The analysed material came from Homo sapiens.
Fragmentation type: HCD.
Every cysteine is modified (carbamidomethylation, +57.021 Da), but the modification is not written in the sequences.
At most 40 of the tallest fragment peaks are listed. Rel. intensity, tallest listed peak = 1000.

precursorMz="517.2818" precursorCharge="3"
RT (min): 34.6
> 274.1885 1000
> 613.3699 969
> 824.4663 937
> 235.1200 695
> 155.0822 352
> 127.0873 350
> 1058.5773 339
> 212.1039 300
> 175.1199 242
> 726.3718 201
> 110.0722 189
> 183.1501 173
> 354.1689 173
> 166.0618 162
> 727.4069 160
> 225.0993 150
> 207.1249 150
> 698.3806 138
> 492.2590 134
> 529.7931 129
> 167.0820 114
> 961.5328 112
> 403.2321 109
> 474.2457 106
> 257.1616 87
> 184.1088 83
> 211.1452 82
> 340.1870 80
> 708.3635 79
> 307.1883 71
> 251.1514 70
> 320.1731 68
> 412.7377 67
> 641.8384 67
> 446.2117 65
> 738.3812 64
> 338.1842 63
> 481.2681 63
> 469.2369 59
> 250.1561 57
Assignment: GPLSHPHPNPIEVR
Estimated probability: 0.99
Formula: C69H108N22O19 | Calculated mass: 1548.8161 Da | Explained intensity: 92% | Bonds covered: 10 of 13 | Protein: WD repeat and FYVE domain-containing protein 3 (WDFY3, Q8IZQ1) | Order taken from the database: G1-P2, S4-H5, P10-I11
Fragment ions:
| m/z | ion |
|---|---|
| 110.0722 | immonium H |
| 127.0873 | a2 |
| 155.0822 | b2 |
| 175.1199 | y1 |
| 183.1501 | internal-PL-CO |
| 184.1088 | internal-PN-CO |
| 207.1249 | internal-HP-CO |
| 211.1452 | internal-PL |
| 212.1039 | internal-PN |
| 225.0993 | internal-SH |
| 235.1200 | internal-HP |
| 250.1561 | b3-H2O |
| 257.1616 | y2-NH3 |
| 274.1885 | y2 |
| 307.1883 | y5²⁺ |
| 320.1731 | internal-LSH-H2O |
| 338.1842 | internal-LSH |
| 340.1870 | internal-PIE |
| 403.2321 | y3 |
| 412.7377 | y7²⁺ |
| 469.2369 | b9²⁺ |
| 474.2457 | b5-H2O |
| 481.2681 | y8²⁺ |
| 492.2590 | b5 |
| 529.7931 | y9²⁺ |
| 613.3699 | y5 |
| 641.8384 | y11²⁺ |
| 698.3806 | y12²⁺ |
| 708.3635 | b7-H2O |
| 726.3718 | b7 |
| 727.4069 | y6 |
| 824.4663 | y7 |
| 961.5328 | y8 |
| 1058.5773 | y9 |